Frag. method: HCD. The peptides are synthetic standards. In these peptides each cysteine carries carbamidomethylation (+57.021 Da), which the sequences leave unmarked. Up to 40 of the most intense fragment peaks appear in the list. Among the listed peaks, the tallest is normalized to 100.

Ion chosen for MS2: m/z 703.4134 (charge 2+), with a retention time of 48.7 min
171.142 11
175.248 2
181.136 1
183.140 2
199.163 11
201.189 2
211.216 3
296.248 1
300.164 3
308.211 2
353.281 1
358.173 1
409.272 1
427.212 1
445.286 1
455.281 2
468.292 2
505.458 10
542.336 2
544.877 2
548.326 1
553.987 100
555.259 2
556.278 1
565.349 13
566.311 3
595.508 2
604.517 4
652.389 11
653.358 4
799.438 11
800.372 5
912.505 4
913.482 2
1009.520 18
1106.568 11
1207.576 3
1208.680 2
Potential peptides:
1) VVTPPLFSPPPVR, probability 90%
Modified residues: none | Molecular formula: C68H108N16O16 | Theoretical neutral mass: 1404.8129 Da | Measured neutral mass: 1404.812 Da | Order taken from the database: V1-L6, P10-R13
Peak identities:
m/z 181.136: b2-H2O+
m/z 468.292: y4+
m/z 548.326: y5-NH3+
m/z 565.349: y5+
m/z 652.389: y6+
m/z 799.438: y7+